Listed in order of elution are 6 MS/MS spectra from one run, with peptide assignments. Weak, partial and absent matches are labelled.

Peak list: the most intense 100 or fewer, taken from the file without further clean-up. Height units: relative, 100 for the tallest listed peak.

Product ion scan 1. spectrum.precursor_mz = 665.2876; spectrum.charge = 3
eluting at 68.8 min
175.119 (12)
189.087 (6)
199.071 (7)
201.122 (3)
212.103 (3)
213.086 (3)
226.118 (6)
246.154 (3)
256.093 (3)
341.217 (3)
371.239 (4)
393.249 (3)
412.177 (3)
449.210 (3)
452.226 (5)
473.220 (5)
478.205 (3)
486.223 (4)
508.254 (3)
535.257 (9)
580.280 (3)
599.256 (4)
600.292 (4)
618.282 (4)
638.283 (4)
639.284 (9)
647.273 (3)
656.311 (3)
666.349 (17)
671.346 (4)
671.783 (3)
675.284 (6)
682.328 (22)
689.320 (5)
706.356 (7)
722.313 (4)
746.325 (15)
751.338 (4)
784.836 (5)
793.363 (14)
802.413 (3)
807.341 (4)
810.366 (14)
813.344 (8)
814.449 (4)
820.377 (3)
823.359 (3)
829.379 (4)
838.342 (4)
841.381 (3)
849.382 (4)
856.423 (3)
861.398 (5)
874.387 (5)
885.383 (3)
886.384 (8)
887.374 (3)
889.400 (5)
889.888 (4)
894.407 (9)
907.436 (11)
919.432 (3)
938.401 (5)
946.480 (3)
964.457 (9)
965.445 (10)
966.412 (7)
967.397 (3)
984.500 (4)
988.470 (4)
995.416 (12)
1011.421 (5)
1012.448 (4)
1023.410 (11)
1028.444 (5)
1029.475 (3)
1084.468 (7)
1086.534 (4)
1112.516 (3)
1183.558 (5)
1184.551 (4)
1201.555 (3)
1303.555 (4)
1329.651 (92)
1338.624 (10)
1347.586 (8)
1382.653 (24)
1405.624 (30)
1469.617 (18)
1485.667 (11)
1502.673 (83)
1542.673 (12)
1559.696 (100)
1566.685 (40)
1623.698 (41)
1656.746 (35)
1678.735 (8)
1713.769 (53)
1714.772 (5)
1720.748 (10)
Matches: not identified

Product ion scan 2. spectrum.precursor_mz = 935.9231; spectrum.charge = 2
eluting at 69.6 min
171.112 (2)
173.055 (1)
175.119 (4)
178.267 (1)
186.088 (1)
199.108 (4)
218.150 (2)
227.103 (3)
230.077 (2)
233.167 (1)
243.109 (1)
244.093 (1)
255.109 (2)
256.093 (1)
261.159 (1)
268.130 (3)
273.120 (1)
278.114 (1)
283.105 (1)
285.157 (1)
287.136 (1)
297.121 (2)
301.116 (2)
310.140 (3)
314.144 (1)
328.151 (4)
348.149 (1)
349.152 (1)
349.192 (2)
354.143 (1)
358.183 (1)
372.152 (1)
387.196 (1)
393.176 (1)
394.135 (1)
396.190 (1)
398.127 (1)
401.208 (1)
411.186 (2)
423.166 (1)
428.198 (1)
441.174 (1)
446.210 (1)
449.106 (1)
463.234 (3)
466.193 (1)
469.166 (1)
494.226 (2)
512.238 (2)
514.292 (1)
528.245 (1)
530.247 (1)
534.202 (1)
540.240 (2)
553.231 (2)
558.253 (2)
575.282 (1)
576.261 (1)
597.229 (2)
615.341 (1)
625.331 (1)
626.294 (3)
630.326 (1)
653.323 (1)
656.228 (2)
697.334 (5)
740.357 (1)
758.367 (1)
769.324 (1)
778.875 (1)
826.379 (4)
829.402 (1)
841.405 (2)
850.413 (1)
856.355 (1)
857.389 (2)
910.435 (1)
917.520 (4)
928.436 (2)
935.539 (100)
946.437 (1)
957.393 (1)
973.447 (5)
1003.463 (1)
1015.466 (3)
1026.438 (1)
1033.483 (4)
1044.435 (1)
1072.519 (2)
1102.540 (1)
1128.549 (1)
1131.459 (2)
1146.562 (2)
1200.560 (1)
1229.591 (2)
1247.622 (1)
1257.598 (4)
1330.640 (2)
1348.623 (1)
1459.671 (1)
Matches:
1) GDGAANQGQVFEAYNMAK	99%
Modified residues: none; Monoisotopic mass: 1869.8316 Da; Precursor error: +0.0 ppm; Cleavage: one end was not made by the enzyme; Residues whose order the peaks leave open: G1-D2, N6-Q7, G8-Q9, A17-K18
Fragment matches: 218.150 [y2 +AK] | 349.192 [y3 +M] | 463.234 [y4 +N] | 626.294 [y5 +Y] | 697.334 [y6 +A] | 826.379 [y7 +E] | 973.447 [y8 +F] | 1072.519 [y9 +V] | 1257.598 [y11 +GQ] | 173.055 [b2 +GD] | 230.077 [b3 +G] | 301.116 [b4 +A] | 372.152 [b5 +A] | 446.210 [y4-NH3] | 528.245 [y9-NH3(2+)] | 283.105 [b4-H2O] | 354.143 [b5-H2O] | 469.166 [b6-NH3] | 597.229 [b7-NH3] | 273.120 [a4] | 244.093 [internal DGA] | 285.157 [internal GQV] | 314.144 [internal ANQ] | 349.152 [internal AYN]

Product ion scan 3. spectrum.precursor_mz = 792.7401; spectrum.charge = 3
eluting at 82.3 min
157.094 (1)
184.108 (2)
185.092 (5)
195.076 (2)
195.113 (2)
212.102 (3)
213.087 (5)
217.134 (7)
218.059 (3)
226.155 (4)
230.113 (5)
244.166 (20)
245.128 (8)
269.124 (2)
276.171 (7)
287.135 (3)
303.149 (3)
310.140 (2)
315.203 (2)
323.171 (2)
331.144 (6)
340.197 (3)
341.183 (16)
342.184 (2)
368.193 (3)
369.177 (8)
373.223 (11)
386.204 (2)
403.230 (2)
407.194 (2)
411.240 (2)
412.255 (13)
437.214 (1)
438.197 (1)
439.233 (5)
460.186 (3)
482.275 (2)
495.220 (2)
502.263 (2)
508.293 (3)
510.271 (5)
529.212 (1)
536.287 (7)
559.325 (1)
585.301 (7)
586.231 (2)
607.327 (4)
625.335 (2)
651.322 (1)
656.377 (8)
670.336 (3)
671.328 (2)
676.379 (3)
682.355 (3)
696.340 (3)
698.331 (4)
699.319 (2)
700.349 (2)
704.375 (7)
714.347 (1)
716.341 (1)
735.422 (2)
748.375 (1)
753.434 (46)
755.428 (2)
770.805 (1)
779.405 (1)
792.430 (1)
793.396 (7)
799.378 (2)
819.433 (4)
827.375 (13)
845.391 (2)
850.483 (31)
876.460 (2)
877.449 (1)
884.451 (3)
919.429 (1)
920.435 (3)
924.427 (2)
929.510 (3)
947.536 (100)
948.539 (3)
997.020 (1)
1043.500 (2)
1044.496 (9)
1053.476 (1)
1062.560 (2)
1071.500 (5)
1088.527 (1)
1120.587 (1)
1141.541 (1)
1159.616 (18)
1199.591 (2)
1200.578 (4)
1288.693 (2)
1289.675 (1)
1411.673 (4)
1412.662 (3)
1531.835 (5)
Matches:
1) QTGVC(cam)GIEPFKPDPPPPFPAPK	99%
Modified residues: carbamidomethylation on C5; Monoisotopic mass: 2375.1984 Da; Precursor error: +0.0 ppm; Cleavage: one end was not made by the enzyme; Residues whose order the peaks leave open: Q1-T2, C5-I7, P9-K11, P21-K22
Fragment matches: 244.166 [y2 +PK] | 315.203 [y3 +A] | 412.255 [y4 +P] | 559.325 [y5 +F] | 656.377 [y6 +P] | 753.434 [y7 +P] | 850.483 [y8 +P] | 947.536 [y9 +P] | 1062.560 [y10 +D] | 1159.616 [y11 +P] | 1531.835 [y14 +PFK] | 230.113 [b2 +QT] | 287.135 [b3 +G] | 386.204 [b4 +V] | 716.341 [b7 +C(cam)GI] | 845.391 [b8 +E] | 226.155 [y2-H2O] | 212.102 [b2-H2O] | 213.087 [b2-NH3] | 269.124 [b3-H2O] | 368.193 [b4-H2O] | 369.177 [b4-NH3] | 529.212 [b5-NH3] | 586.231 [b6-NH3] | 698.331 [b7-H2O] | 699.319 [b7-NH3] | 827.375 [b8-H2O] | 924.427 [b9-H2O] | 1071.500 [b10-H2O] | 1199.591 [b11-H2O] | 1200.578 [b11-NH3] | 1411.673 [b13-H2O] | 195.113 [internal PP] | 217.134 [internal PF-CO] | 218.059 [internal C(cam)G] | 245.128 [internal PF] | 276.171 [internal FK] | 310.140 [internal PDP] | 331.144 [internal C(cam)GI] | 341.183 [internal KPD] | 342.184 [internal PPF] | 373.223 [internal PFK] | 407.194 [internal PDPP] | 439.233 [internal PPPF] | 460.186 [internal C(cam)GIE] | 502.263 [internal EPFK] | 510.271 [internal PPFPA] | 536.287 [internal PPPPF] | 585.301 [internal PFKPD] | 607.327 [internal PPPFPA] | 682.355 [internal PFKPDP] | 948.539 [y9+i]

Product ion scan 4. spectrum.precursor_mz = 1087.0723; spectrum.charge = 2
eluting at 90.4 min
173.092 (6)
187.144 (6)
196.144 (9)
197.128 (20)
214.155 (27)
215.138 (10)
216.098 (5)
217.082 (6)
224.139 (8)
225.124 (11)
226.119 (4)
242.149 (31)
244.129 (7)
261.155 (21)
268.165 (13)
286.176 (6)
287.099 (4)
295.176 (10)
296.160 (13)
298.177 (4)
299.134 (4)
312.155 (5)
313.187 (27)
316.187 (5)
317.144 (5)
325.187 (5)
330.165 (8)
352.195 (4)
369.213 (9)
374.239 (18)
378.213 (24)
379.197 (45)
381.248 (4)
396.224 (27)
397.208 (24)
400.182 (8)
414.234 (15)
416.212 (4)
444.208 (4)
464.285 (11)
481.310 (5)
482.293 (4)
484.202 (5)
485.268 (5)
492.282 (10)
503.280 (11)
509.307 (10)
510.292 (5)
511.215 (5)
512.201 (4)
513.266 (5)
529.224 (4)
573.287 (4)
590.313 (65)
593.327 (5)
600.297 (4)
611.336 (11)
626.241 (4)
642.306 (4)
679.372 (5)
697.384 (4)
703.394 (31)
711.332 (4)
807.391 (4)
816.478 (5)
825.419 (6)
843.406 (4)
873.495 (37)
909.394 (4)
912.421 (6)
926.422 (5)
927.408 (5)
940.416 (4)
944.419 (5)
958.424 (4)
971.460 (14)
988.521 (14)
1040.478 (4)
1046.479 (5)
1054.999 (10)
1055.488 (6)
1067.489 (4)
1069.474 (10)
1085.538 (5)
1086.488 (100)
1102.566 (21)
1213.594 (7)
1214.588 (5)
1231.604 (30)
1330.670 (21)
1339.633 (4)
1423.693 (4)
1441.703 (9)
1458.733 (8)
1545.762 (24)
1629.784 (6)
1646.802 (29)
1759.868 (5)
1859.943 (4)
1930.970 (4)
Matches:
1) QLATITSQVENDGLISELNK	75%
Fragment matches: 261.155 [y2 +NK] | 374.239 [y3 +L] | 503.280 [y4 +E] | 590.313 [y5 +S] | 703.394 [y6 +I] | 816.478 [y7 +L] | 873.495 [y8 +G] | 988.521 [y9 +D] | 1102.566 [y10 +N] | 1231.604 [y11 +E] | 1330.670 [y12 +V] | 1458.733 [y13 +Q] | 1545.762 [y14 +S] | 1646.802 [y15 +T] | 1759.868 [y16 +I] | 242.149 [b2 +QL] | 313.187 [b3 +A] | 414.234 [b4 +T] | 244.129 [y2-NH3] | 485.268 [y4-H2O] | 573.287 [y5-NH3] | 1213.594 [y11-H2O] | 1441.703 [y13-NH3] | 1629.784 [y15-NH3] | 224.139 [b2-H2O] | 225.124 [b2-NH3] | 295.176 [b3-H2O] | 296.160 [b3-NH3] | 396.224 [b4-H2O] | 397.208 [b4-NH3] | 509.307 [b5-H2O] | 510.292 [b5-NH3] | 611.336 [b6-NH3] | 697.384 [b7-H2O] | 1339.633 [b13-H2O] | 214.155 [a2] | 173.092 [internal AT] | 187.144 [internal TI-CO] | 197.128 [internal TI-H2O] | 215.138 [internal TI] | 216.098 [internal SQ] | 217.082 [internal SE] | 268.165 [internal LAT-H2O] | 286.176 [internal LAT] | 287.099 [internal NDG] | 298.177 [internal TIT-H2O] | 299.134 [internal TSQ-H2O] | 312.155 [internal ISE-H2O] | 316.187 [internal TIT] | 317.144 [internal TSQ] | 330.165 [internal ISE] | 400.182 [internal NDGL] | 416.212 [internal TSQV] | 444.208 [internal SQVE] | 1214.588 [y11-H2O+i]

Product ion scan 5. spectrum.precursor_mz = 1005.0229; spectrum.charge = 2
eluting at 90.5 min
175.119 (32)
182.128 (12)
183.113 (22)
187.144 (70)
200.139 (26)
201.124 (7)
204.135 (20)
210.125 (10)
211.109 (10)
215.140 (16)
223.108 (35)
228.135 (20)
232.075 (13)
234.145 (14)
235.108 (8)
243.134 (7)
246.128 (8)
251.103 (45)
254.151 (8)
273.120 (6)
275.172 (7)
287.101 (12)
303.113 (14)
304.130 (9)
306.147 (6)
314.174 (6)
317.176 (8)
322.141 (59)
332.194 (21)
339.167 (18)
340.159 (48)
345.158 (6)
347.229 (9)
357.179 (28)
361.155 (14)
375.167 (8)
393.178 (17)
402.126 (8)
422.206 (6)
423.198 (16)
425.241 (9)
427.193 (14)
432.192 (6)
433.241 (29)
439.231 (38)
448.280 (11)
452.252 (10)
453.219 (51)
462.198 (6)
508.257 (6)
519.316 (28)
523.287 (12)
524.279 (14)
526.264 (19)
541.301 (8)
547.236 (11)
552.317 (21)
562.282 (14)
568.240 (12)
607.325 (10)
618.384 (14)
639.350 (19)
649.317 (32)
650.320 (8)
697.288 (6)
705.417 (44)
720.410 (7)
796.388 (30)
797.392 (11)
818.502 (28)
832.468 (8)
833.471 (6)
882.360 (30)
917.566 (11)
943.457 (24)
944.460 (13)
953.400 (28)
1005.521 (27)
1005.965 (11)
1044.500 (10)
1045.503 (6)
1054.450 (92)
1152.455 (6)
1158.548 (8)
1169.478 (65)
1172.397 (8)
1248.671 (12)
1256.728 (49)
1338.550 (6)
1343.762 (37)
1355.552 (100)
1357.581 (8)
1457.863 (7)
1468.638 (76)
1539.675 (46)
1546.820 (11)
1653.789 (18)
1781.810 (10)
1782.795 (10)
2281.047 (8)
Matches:
1) SYAAC(cam)LSPNQVISVATLSK	99%
Modified residues: carbamidomethylation on C5; Monoisotopic mass: 2008.0299 Da; Precursor error: +0.7 ppm; Cleavage: one end was not made by the enzyme; Residues whose order the peaks leave open: S1-Y2, C5-L6, P8-Q10, S18-K19
Fragment matches: 234.145 [y2 +SK] | 347.229 [y3 +L] | 448.280 [y4 +T] | 519.316 [y5 +A] | 618.384 [y6 +V] | 705.417 [y7 +S] | 818.502 [y8 +I] | 917.566 [y9 +V] | 1256.728 [y12 +PNQ] | 1343.762 [y13 +S] | 251.103 [b2 +SY] | 322.141 [b3 +A] | 393.178 [b4 +A] | 720.410 [y14-NH3(2+)] | 304.130 [b3-H2O] | 375.167 [b4-H2O] | 223.108 [a2] | 303.113 [internal AAC(cam)] | 306.147 [internal YAA] | 345.158 [internal AC(cam)L] | 361.155 [internal C(cam)LS] | 427.193 [internal SPNQ] | 432.192 [internal AC(cam)LS] | 439.231 [internal PNQV] | 552.317 [internal PNQVI] | 639.350 [internal PNQVIS]

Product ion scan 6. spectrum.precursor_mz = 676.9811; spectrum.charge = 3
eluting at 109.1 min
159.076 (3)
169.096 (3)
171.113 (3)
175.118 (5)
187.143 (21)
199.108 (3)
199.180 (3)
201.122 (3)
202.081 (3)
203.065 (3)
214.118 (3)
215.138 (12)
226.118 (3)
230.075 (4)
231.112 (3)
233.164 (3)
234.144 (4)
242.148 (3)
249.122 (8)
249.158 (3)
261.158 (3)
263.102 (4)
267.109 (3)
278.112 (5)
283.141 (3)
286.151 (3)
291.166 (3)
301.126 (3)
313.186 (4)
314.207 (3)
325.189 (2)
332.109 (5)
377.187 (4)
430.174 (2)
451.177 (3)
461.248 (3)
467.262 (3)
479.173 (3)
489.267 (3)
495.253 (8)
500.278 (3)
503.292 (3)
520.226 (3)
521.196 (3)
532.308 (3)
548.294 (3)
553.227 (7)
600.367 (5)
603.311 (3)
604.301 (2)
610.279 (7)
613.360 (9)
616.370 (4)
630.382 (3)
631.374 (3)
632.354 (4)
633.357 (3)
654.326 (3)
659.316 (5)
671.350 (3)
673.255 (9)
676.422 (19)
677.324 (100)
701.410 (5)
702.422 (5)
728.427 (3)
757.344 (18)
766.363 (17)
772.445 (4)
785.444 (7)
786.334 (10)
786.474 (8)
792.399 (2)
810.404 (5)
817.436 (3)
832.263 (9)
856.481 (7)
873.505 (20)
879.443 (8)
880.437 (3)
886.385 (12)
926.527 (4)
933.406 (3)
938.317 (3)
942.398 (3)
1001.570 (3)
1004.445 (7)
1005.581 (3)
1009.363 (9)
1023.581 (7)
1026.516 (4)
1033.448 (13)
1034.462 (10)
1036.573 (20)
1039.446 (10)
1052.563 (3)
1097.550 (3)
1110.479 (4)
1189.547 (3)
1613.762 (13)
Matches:
1) NDWGNAEEAFTAALQLEK, carrying a sodium ion in place of a proton (+21.982 Da) at an undetermined site	40%
Fragment matches: 630.382 [y5] | 701.410 [y6 +A] | 772.445 [y7 +A] | 873.505 [y8 +T] | 1613.762 [y15] | 230.075 [b2 +ND] | 938.317 [b8] | 1009.363 [b9 +A] | 500.278 [y4-NH3] | 613.360 [y5-NH3] | 856.481 [y8-NH3] | 202.081 [a2]

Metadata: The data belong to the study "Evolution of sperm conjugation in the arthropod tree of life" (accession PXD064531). Sample details: organism: Cuerna striata; material: spermatostyles (pooled from several males); extract: SDS-PAGE gel slice, in-gel tryptic digest; fraction: gel slice 4. Proteolytic enzyme: trypsin. Acquired on Orbitrap Fusion Lumos.